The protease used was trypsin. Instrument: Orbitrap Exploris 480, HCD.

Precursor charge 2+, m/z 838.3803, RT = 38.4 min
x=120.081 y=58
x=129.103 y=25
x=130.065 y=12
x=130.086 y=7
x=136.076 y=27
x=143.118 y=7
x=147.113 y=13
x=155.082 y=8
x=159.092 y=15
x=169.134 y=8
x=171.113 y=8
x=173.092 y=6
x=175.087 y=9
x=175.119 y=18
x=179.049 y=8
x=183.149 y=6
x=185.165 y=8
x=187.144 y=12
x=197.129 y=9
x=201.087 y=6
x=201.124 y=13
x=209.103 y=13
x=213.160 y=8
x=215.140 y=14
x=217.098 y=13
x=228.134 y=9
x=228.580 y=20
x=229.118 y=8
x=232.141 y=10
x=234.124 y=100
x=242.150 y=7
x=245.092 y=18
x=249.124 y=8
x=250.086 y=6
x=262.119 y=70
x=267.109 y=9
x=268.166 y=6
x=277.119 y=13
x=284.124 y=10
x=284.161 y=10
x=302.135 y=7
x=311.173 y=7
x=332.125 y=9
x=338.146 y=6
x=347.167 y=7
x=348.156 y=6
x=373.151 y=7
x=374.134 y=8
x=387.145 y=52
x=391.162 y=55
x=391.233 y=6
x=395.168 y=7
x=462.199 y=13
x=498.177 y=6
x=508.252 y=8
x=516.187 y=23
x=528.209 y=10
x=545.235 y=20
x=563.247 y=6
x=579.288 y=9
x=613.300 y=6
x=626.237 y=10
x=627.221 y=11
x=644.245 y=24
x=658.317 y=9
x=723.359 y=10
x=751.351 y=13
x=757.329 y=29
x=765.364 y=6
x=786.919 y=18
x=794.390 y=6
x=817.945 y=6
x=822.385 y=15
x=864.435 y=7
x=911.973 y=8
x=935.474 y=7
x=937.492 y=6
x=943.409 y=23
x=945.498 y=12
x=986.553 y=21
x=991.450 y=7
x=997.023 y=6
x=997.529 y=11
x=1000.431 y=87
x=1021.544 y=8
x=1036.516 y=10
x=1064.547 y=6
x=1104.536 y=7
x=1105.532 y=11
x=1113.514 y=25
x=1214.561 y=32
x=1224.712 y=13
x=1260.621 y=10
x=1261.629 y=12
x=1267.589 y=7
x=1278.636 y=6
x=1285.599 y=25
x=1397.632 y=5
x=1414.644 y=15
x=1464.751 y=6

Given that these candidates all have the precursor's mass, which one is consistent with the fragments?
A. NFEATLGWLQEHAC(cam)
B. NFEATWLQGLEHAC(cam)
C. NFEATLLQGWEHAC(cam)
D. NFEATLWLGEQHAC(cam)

Choice A, NFEATLGWLQEHAC(cam).

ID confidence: 0.99
Fragment matches:
179.049 → y1
250.086 → y2
387.145 → y3
516.187 → y4
644.245 → y5
757.329 → y6
943.409 → y7
1000.431 → y8
1113.514 → y9
1214.561 → y10
1285.599 → y11
1414.644 → y12
262.119 → b2
391.162 → b3
462.199 → b4
563.247 → b5
498.177 → y4-H2O
626.237 → y5-H2O
627.221 → y5-NH3
1267.589 → y11-H2O
245.092 → b2-NH3
373.151 → b3-H2O
374.134 → b3-NH3
545.235 → b5-H2O
658.317 → b6-H2O
234.124 → a2
143.118 → internal LG-CO
155.082 → internal AT-H2O
171.113 → internal LG
173.092 → internal AT
187.144 → internal TL-CO
197.129 → internal TL-H2O
201.087 → internal EA
209.103 → internal HA
215.140 → internal TL
242.150 → internal LQ
249.124 → internal FE-CO
267.109 → internal EH
277.119 → internal FE
284.124 → internal EAT-H2O
302.135 → internal EAT
338.146 → internal EHA
348.156 → internal FEA
395.168 → internal QEH
508.252 → internal LQEH
120.081 → imm(F)
159.092 → imm(W)